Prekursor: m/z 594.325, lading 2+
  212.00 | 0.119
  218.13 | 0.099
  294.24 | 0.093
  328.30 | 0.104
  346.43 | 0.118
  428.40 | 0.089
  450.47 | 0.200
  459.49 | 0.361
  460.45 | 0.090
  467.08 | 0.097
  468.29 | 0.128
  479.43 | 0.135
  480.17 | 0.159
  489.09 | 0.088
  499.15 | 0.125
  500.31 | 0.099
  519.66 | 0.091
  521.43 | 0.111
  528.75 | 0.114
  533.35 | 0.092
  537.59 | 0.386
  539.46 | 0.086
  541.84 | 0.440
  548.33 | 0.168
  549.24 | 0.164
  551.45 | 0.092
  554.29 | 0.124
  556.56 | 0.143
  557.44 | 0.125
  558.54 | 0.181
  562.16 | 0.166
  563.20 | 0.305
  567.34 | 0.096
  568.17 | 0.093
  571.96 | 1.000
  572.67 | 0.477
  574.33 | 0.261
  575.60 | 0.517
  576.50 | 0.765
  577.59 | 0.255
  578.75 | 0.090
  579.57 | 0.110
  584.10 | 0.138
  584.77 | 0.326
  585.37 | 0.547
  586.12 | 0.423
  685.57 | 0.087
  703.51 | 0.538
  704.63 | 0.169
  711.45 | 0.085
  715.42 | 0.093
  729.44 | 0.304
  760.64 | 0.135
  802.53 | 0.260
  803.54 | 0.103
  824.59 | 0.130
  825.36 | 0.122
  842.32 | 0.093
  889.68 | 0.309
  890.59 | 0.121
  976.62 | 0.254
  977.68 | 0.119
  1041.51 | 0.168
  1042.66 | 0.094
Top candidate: [+57.0215]-GPSSVEDIKAK
Confidence: fair, 80%
Other contenders: none found
Ion assignments:
218.13	y_2
346.43	y_3
459.49	y_4
574.33	y_5
703.51	y_6
802.53	y_7
889.68	y_8
976.62	y_9
489.09	y_9^2+
537.59	y_10^2+
212.00	b_2
729.44	b_7
842.32	b_8
1041.51	b_10
328.30	y_3-18
711.45	b_7-18
585.37	parent-18^2+
460.45	y_4 iso1
704.63	y_6 iso1
803.54	y_7 iso1
890.59	y_8 iso1
977.68	y_9 iso1
1042.66	b_10 iso1

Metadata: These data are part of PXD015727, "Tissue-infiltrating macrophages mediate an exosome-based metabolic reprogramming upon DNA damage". Origin (species): Mus musculus. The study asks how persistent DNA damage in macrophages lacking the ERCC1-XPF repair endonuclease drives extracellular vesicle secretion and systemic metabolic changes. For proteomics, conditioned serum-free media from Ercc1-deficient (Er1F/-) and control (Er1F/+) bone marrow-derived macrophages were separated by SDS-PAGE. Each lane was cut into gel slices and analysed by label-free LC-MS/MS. The sample: run type: fraction series; material: bone marrow-derived macrophage conditioned medium; medium: serum-free medium; time: 24 hours culture; extract: SDS-PAGE gel slices, in-gel trypsin digest. The digest was prepared with trypsin. The instrument in this experiment was LTQ Orbitrap. Low-resolution MS/MS; allow 0.5 m/z on fragment masses.